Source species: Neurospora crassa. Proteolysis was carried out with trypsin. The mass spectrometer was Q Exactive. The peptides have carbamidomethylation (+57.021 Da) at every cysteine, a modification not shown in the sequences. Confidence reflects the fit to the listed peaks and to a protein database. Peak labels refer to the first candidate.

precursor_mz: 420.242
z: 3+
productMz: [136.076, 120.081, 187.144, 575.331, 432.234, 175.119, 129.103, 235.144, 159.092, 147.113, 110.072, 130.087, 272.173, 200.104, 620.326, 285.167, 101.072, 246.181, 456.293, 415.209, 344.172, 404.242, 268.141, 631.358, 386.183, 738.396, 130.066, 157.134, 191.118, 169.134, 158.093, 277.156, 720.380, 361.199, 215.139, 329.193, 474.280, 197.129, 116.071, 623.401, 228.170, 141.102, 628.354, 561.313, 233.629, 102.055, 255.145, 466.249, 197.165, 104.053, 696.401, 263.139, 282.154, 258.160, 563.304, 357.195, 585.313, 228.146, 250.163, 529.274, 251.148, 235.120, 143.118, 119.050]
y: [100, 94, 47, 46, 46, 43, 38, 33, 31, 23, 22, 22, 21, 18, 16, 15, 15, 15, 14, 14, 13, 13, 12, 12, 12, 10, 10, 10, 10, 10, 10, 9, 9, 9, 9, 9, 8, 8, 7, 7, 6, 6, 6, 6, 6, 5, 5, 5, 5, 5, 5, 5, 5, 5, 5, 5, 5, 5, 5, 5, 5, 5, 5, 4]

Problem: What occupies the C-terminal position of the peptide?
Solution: Residue: lysine (K).

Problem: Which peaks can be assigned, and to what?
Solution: 147.113: y1 +K; 246.181: y2 +V; 631.358: y5 +AQW; 285.167: b2 +QR; 432.234: b3 +F; 628.354: b5 +PV; 129.103: y1-H2O; 130.087: y1-NH3; 228.170: y2-H2O; 268.141: b2-NH3; 415.209: b3-NH3; 101.072: a1; 404.242: a3; 386.183: internal AQW; 120.081: immonium F; 159.092: immonium W

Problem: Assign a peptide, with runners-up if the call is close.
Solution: QRFPVAQWVK
Confidence: firm, 99%

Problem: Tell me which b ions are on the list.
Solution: b2, b3 and b5.